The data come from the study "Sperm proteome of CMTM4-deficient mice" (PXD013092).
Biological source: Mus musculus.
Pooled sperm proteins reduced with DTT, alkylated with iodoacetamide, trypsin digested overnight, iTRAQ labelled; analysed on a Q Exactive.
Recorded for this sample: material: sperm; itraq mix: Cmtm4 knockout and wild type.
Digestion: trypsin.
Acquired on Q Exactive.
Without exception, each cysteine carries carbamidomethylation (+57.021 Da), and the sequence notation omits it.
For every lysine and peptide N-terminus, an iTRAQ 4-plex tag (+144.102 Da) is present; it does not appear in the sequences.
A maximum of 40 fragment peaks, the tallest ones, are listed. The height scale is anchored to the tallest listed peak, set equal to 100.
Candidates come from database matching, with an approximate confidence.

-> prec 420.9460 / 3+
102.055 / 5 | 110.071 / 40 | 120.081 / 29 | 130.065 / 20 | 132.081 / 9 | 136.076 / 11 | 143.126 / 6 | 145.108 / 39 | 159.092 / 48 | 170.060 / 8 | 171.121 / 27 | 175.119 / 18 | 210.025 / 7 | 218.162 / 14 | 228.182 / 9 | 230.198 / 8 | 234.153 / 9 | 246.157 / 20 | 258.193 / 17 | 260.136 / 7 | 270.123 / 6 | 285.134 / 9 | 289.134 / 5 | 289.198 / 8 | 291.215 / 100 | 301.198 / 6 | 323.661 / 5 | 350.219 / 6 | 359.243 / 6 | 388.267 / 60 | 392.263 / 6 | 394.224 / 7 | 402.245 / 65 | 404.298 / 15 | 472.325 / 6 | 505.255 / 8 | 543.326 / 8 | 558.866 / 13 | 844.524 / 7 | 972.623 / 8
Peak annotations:
ion	m/z
Imm-E	102.055
intact tag	145.108
a1	218.162
b1	246.157
y1	291.215
b2	359.243
y2	388.267
b3	472.325
Top hit: TLLEKPK
ID confidence: high, 98%
Mass error: -1.3 ppm; Matched intensity: 35%; Cleavages seen: 5 of 6; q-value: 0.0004; Stretches of unproven order: E4-K5